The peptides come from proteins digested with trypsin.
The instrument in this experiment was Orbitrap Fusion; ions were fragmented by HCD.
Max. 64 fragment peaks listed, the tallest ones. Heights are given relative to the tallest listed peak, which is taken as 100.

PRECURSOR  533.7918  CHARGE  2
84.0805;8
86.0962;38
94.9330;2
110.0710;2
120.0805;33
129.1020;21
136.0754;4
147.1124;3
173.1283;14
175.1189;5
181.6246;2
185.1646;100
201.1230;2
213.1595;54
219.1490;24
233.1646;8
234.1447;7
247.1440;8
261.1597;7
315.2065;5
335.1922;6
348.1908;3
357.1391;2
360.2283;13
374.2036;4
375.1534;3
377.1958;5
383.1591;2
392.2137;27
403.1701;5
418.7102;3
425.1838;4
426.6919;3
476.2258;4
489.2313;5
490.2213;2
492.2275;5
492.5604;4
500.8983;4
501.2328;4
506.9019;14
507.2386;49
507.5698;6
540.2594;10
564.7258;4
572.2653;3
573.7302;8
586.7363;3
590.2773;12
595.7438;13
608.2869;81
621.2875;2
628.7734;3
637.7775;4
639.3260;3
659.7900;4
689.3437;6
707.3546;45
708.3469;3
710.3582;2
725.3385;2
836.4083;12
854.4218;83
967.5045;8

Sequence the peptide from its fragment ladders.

From precursor m/z 533.7918 and charge 2+, the neutral mass comes to 1065.569 Da.

y ladder (C-terminus first), start = water + proton (19.018):
y1 147.1124: +128.0946 = K
y2 234.1447: +87.0323 = S
y3 335.1922: +101.0475 = T
y4 392.2137: +57.0215 = G
y5 507.2386: +115.0249 = maybe D
y6 608.2869: +101.0483 = T
y7 707.3546: +99.0677 = V
y8 854.4218: +147.0672 = F
y9 967.5045: +113.0827 = L/I
Delta (MH+ - last y): 99.07 = V

b fragments, read from the N-terminus, starting with one proton (1.007):
b2 213.1595: +212.1522 = a mass that would fit L/I + V
b3 360.2283: +147.0688 = F

Combined: VLFVT<115.0249>GTSK. These steps give only the mass of each gap. L stands for leucine or isoleucine, which have the same mass.

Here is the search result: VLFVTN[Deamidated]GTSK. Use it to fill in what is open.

115.0249: N[Deamidated], 115.027 by calculation
Its calculated mass is 1065.571 Da, and the precursor gives 1065.569.

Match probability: 99%
Fragment annotation: 147.11 [y1]; 234.14 [y2]; 335.19 [y3]; 392.21 [y4]; 507.24 [y5]; 608.29 [y6]; 707.35 [y7]; 854.42 [y8]; 967.50 [y9]; 213.16 [b2]; 360.23 [b3]; 129.10 [y1-18]; 374.20 [y4-18]; 489.23 [y5-18]; 590.28 [y6-18]; 689.34 [y7-18]; 836.41 [y8-18]; 418.71 [y8-18^2+]; 185.16 [a2]; 173.13 [int(VT-28)]; 201.12 [int(VT)]; 219.15 [int(FV-28)]; 233.16 [int(LF-28)]; 247.14 [int(FV)]; 261.16 [int(LF)]; 348.19 [int(FVT)]; 84.08 [immonium K-17]; 86.10 [immonium L/I]; 120.08 [immonium F]